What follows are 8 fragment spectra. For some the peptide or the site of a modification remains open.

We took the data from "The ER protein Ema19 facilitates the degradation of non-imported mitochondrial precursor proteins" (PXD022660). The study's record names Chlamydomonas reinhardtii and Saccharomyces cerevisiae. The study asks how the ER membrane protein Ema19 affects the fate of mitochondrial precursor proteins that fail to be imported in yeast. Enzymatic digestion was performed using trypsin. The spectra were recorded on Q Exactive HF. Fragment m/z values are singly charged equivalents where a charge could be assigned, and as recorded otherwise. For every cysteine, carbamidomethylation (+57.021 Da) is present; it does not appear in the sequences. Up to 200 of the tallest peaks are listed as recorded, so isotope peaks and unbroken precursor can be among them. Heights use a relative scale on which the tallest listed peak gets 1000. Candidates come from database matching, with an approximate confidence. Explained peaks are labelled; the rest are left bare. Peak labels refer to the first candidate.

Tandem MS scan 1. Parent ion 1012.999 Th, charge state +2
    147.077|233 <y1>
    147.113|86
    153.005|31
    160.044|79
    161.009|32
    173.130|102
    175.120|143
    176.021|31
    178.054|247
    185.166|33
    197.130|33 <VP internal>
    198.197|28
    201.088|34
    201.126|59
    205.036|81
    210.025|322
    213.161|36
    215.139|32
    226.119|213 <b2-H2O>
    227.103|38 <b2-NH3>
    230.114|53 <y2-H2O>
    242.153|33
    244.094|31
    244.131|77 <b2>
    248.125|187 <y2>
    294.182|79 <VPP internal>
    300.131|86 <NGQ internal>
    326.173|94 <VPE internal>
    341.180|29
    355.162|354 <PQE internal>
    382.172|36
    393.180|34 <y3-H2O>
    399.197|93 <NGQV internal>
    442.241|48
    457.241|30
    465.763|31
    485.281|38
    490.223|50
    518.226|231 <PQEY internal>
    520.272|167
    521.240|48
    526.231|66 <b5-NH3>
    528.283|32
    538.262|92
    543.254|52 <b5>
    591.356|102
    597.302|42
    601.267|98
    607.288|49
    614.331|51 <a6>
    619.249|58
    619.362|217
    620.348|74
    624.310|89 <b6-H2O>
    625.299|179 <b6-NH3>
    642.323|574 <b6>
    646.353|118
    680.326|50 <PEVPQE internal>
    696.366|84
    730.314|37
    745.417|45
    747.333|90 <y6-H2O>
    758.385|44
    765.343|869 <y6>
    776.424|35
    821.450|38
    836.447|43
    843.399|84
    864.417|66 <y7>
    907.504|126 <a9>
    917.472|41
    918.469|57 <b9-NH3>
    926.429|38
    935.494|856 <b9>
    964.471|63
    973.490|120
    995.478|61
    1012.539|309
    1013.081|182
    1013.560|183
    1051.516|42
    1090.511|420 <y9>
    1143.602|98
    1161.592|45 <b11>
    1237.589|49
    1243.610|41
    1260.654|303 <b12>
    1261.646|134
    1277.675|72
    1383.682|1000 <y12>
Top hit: DKNGQVPPVPEVPQEYTQ (0.90)
Neutral mass: 2023.983 Da

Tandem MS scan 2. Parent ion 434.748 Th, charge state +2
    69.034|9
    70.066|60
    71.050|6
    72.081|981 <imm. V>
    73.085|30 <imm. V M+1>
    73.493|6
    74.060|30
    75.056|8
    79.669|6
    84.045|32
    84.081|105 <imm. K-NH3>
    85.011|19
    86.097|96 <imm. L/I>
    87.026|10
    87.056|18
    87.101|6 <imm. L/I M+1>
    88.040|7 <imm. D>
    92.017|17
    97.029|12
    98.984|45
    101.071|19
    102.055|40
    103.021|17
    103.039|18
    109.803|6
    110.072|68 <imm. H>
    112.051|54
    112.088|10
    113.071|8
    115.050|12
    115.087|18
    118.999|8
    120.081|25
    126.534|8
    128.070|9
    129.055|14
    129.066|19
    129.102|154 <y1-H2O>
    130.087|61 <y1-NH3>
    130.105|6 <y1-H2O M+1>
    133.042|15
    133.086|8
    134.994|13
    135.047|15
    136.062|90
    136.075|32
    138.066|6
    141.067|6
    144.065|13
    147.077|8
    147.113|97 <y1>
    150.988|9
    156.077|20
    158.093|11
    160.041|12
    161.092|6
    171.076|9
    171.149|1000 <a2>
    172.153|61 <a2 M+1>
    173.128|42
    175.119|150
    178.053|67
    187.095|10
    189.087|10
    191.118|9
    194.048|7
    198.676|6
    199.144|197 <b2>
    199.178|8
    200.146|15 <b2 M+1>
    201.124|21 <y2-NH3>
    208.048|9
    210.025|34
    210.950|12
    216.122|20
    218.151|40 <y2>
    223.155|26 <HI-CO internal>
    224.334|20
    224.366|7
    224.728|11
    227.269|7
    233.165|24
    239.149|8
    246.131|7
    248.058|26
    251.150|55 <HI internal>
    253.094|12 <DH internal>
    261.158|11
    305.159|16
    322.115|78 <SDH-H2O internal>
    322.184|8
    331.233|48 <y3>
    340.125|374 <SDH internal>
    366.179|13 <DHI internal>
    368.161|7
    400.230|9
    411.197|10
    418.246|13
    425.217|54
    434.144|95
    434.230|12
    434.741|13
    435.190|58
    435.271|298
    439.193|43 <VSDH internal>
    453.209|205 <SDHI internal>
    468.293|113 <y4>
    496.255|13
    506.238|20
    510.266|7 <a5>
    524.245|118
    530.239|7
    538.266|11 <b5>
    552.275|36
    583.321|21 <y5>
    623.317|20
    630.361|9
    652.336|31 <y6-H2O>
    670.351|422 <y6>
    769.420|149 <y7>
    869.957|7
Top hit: VVSDHIAK (0.99)
Neutral mass: 867.481 Da

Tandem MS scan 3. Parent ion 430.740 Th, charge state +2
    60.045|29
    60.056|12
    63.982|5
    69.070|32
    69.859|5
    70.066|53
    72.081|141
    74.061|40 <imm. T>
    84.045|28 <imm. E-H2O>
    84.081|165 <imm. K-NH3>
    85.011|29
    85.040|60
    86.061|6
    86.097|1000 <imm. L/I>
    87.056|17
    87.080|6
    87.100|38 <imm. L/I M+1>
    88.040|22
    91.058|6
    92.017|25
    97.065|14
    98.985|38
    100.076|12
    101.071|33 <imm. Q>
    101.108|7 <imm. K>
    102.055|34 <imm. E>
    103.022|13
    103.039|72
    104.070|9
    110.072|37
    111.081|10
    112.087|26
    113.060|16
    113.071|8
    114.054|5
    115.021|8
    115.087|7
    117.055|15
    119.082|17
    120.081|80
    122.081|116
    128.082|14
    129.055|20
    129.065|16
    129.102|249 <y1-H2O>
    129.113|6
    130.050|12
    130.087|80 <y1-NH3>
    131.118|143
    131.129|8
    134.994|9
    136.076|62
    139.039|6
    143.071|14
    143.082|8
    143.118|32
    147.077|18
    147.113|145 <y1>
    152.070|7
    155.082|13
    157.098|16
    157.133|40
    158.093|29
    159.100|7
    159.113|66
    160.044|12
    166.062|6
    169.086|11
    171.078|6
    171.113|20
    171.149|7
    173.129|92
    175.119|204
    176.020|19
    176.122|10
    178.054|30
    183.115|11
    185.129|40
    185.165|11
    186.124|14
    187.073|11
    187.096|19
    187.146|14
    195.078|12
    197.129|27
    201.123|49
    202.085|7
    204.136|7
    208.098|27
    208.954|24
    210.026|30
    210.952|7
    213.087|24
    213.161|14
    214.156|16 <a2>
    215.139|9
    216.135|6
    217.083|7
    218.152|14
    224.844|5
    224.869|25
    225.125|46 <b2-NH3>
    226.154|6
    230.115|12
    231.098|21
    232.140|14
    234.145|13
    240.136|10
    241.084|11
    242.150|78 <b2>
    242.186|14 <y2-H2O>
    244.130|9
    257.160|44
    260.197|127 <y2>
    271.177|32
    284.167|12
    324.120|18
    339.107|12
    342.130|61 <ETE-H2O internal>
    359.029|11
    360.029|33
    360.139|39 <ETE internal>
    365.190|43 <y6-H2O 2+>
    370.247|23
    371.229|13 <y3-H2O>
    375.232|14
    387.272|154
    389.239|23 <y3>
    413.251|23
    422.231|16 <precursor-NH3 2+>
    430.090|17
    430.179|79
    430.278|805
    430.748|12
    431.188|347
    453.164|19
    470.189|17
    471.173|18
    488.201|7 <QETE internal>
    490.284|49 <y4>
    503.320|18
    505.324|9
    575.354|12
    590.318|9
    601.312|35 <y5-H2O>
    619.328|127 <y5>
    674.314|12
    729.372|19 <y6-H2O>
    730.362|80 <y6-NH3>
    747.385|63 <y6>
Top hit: IQETELK (0.95)
Neutral mass: 859.465 Da

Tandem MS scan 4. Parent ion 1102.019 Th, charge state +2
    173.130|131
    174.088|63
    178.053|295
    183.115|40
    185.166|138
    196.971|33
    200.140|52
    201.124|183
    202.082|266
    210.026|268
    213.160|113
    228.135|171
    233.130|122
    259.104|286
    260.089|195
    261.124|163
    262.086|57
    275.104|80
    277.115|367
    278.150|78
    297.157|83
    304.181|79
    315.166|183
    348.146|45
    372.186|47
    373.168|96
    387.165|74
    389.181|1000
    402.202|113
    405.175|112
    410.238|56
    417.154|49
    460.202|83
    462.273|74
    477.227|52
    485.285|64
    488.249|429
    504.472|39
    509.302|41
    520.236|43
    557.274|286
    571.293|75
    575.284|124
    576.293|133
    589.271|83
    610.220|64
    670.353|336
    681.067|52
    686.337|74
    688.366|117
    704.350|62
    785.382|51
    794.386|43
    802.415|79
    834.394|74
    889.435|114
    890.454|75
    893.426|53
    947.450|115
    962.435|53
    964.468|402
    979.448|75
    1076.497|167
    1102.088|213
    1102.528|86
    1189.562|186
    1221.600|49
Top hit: unidentified
Neutral mass: 2202.023 Da

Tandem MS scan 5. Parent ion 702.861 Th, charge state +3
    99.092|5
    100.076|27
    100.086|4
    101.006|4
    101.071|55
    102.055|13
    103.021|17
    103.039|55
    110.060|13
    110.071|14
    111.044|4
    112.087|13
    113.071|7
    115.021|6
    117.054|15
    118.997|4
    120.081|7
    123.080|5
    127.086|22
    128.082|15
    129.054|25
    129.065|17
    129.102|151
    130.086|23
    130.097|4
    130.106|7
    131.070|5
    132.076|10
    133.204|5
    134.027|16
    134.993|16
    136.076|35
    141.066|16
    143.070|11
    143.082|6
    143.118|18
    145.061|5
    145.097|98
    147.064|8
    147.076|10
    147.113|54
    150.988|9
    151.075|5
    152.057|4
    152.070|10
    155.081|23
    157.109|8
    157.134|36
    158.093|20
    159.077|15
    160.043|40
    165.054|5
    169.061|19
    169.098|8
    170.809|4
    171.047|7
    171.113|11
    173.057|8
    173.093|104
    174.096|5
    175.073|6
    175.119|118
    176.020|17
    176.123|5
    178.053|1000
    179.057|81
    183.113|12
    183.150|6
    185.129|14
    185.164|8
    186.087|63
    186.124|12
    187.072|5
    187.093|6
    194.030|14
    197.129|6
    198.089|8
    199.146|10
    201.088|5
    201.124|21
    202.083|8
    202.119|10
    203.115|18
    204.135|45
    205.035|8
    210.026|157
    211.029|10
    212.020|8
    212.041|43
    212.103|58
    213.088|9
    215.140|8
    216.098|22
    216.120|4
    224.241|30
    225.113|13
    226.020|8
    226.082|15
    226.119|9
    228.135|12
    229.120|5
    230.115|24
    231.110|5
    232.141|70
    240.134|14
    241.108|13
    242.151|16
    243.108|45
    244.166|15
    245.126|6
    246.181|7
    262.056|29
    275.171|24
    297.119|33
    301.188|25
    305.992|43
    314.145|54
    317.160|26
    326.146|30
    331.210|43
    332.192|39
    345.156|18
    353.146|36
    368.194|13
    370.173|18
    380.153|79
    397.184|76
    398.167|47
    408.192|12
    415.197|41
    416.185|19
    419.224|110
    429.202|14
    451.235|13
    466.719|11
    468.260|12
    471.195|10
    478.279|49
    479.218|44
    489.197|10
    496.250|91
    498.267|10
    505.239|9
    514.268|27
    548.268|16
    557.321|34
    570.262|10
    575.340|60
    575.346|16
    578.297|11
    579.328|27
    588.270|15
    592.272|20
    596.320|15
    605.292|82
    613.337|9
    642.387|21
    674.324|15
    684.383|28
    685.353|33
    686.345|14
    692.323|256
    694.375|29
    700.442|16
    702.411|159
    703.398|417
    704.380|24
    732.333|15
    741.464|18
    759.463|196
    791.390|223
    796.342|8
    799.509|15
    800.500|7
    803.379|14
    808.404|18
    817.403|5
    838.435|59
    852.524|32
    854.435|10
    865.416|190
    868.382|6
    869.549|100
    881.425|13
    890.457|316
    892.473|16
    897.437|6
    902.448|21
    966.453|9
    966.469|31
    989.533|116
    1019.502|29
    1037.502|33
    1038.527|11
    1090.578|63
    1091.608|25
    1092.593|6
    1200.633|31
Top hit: no reliable match
Neutral mass: 2105.561 Da

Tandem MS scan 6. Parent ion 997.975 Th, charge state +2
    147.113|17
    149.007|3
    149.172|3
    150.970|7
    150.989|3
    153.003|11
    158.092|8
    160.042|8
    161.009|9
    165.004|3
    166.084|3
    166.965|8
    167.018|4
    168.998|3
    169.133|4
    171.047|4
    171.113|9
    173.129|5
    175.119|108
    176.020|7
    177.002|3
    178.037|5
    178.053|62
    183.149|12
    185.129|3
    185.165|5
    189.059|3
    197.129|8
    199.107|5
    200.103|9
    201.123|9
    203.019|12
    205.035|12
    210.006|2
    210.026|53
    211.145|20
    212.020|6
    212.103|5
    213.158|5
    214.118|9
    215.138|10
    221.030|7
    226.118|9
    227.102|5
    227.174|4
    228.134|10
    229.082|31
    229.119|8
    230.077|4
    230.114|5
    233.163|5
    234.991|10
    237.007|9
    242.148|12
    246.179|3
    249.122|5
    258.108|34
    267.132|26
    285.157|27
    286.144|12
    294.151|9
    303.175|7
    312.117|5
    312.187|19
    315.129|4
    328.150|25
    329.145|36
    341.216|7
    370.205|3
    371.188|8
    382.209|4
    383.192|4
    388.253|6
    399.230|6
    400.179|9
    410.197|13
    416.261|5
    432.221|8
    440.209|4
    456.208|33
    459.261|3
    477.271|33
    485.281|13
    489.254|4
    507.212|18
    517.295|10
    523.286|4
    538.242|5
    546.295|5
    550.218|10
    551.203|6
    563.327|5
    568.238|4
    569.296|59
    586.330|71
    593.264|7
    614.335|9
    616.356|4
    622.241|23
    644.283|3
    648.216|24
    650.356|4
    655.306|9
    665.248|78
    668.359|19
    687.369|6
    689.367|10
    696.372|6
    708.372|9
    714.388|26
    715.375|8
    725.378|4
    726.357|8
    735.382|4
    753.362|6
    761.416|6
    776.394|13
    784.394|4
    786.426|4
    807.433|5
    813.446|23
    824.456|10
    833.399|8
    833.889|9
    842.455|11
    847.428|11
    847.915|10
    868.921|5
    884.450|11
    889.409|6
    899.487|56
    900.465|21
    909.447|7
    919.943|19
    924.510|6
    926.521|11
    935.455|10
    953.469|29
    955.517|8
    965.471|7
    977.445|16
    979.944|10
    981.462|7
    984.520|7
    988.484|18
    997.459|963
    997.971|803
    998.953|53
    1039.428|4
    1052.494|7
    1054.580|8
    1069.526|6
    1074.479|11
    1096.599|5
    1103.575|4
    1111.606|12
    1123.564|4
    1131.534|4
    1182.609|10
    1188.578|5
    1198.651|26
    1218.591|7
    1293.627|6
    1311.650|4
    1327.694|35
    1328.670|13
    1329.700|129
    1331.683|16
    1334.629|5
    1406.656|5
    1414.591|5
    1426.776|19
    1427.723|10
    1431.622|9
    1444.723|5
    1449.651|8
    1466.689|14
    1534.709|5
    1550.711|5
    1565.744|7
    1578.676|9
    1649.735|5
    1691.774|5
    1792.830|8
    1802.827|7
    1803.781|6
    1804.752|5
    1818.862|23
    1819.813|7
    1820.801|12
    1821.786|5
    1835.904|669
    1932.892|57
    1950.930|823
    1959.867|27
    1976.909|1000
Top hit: no confident match
Neutral mass: 1993.935 Da

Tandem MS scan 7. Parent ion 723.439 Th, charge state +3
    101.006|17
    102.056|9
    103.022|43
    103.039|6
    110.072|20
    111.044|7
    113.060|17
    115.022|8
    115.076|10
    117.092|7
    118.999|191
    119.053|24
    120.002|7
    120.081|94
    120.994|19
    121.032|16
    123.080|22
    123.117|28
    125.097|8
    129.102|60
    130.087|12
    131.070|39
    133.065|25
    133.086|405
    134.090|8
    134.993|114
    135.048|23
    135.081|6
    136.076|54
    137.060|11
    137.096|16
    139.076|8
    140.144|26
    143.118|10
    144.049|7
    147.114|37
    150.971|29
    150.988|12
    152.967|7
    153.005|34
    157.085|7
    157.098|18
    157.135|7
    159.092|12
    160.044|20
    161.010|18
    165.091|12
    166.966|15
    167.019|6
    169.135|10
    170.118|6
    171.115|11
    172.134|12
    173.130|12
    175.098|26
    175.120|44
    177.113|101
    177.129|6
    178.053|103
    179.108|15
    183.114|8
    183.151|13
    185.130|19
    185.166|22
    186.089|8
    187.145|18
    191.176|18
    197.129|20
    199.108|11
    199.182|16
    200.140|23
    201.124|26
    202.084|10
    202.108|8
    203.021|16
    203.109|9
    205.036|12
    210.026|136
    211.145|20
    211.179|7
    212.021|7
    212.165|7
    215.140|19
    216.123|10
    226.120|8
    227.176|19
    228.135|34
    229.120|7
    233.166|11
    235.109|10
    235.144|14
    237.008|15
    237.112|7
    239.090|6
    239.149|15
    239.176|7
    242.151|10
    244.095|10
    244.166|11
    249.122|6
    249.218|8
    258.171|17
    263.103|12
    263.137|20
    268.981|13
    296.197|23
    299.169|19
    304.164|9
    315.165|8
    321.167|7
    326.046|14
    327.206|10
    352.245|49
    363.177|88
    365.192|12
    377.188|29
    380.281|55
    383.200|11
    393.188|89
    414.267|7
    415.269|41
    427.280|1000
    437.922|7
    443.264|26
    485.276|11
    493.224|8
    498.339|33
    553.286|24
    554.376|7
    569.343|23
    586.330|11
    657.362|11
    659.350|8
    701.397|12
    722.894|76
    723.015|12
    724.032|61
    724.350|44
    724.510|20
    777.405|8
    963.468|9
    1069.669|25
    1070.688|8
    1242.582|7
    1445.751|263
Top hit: not identified
Neutral mass: 2167.295 Da

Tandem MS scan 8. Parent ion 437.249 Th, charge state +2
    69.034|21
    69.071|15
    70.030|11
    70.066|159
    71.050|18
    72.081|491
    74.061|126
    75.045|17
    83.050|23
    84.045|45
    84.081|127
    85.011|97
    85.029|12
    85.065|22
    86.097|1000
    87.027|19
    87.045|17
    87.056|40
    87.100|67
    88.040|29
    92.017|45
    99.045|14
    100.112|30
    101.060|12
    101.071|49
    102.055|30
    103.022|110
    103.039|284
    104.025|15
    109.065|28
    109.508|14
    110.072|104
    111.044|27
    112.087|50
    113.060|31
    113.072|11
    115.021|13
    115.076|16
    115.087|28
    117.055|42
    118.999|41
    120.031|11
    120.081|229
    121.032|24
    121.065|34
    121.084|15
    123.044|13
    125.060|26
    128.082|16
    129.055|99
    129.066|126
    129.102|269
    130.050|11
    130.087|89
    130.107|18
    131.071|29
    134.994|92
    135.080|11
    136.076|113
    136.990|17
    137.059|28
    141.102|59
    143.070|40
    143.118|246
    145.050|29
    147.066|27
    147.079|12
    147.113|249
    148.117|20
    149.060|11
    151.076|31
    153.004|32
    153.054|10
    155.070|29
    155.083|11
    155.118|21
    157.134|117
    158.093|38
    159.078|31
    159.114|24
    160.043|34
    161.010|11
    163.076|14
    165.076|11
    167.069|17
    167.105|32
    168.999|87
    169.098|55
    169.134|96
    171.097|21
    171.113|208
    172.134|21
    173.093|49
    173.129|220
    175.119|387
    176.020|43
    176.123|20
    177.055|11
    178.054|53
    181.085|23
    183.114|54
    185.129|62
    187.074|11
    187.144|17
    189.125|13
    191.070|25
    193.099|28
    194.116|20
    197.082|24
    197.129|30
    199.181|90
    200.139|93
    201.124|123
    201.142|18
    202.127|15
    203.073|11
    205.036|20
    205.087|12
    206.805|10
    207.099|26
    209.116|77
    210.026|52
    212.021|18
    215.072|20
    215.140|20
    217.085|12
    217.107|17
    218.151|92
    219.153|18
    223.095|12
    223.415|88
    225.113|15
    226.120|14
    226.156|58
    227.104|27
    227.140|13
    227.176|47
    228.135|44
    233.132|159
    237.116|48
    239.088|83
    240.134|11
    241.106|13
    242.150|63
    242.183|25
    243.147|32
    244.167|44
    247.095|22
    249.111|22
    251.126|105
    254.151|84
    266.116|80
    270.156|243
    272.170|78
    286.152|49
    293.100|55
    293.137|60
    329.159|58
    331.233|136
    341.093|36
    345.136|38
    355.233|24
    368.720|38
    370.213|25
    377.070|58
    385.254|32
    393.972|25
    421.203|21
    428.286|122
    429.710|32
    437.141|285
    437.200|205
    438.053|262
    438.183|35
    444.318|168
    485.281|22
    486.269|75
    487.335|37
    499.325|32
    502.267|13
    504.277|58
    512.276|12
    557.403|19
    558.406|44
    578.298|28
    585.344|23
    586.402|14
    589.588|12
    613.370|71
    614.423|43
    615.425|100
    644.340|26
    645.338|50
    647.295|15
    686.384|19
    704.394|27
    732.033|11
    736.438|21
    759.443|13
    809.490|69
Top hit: no confident match
Neutral mass: 872.483 Da